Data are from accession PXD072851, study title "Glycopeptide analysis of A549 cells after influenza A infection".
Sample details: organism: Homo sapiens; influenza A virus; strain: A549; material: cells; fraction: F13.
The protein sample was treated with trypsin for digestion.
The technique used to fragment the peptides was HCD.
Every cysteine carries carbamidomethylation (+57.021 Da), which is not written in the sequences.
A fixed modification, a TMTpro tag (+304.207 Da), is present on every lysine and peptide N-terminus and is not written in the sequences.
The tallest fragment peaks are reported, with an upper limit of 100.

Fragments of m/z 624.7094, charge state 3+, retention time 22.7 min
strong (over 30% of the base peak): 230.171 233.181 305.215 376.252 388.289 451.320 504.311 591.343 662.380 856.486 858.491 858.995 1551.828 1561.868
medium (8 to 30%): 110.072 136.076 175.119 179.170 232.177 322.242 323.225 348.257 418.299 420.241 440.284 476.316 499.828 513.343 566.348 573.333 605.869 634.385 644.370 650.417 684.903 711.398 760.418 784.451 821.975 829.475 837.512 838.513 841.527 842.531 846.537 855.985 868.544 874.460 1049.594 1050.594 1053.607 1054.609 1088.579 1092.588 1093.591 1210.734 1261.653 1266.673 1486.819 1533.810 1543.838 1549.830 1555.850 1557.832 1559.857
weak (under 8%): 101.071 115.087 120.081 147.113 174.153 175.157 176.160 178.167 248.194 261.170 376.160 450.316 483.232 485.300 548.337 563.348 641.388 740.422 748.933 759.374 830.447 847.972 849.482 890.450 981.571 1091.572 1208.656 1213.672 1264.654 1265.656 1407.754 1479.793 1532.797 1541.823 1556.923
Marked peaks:
451.320 → y1
566.348 → y2
499.828 → y3++
1210.734 → y5
605.869 → y5++
641.388 → y6++
684.903 → y7++
748.933 → y8++
376.252 → b1
504.311 → b2
591.343 → b3
662.380 → b4
874.460 → b6
711.398 → b8++
548.337 → y2-H2O
740.422 → y8-NH3++
573.333 → b3-H2O
644.370 → b4-H2O
348.257 → a1
476.316 → a2
563.348 → a3
634.385 → a4
760.418 → internal-PDKD
101.071 → imm. Q
305.215 → cleaved tag
Rank 1: AQSAPDKDK (prob. 90%)
Formula: C63[13C]21H141N15[15N]6O25
Error: +6.9 ppm
Intensity explained: 38%
Bonds covered: 7 of 8
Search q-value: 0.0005
Observed mass: 1871.106 Da